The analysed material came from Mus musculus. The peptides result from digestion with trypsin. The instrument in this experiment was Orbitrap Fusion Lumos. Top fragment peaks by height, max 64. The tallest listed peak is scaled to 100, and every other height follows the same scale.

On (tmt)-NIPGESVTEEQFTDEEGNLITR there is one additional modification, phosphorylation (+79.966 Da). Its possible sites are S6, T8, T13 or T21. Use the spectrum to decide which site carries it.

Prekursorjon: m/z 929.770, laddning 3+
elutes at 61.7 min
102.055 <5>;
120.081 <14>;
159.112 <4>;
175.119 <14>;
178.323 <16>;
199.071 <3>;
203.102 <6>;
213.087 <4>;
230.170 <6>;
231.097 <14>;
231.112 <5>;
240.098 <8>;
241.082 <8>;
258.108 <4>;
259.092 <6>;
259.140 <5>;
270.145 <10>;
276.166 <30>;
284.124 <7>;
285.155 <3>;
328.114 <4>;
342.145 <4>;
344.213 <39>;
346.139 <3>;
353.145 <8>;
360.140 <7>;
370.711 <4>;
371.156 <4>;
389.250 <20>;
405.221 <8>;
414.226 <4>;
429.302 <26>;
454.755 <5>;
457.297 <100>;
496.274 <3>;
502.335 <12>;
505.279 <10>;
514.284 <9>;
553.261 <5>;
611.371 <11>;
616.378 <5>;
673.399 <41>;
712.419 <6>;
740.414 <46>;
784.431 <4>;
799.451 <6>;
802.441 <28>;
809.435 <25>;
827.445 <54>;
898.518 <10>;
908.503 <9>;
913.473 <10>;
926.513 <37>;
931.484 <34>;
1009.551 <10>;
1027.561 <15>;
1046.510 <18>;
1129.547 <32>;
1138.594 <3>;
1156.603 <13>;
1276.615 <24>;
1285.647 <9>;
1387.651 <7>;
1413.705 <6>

The site turns out to be T13: (tmt)-NIPGESVTEEQFT(ph)DEEGNLITR. b8 at 1027.561, b9 at 1156.603 and b10 at 1285.647 will fit T13 but will not fit T8. A modification at T13 accounts for b6 at 827.445, b7 at 926.513 and b8 at 1027.561, whereas one at S6 does not. ion(s): y2 at 276.166, y6 at 673.399 and y8 at 931.484 | fits: T13 | does not fit: T21.

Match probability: 0.99
Marked peaks: 102.06 = imm E | 120.08 = imm F | 175.12 = y1 | 203.10 = internal TE-CO | 213.09 = internal TE-H2O | 230.17 = tag ion | 231.10 = internal TE | 240.10 = internal EQ-H2O | 241.08 = internal EE-H2O | 258.11 = internal EQ | 259.09 = internal EE | 259.14 = y2-NH3 | 276.17 = y2 | 284.12 = internal PGE | 285.16 = internal GNL | 344.21 = b1 | 360.14 = internal TEE | 371.16 = internal PGES | 389.25 = y3 | 429.30 = a2 | 457.30 = b2 | 502.34 = y4 | 611.37 = b4 | 616.38 = y5 | 673.40 = y6 | 712.42 = a5 | 740.41 = b5 | 784.43 = y7-H2O | 799.45 = a6 | 802.44 = y7 | 809.44 = b6-H2O | 827.45 = b6 | 898.52 = a7 | 908.50 = b7-H2O | 913.47 = y8-H2O | 926.51 = b7 | 931.48 = y8 | 1009.55 = b8-H2O | 1027.56 = b8 | 1046.51 = y9 | 1129.55 = y10-H3PO4 | 1138.59 = b9-H2O | 1156.60 = b9 | 1276.62 = y11-H3PO4 | 1285.65 = b10 | 1413.71 = b11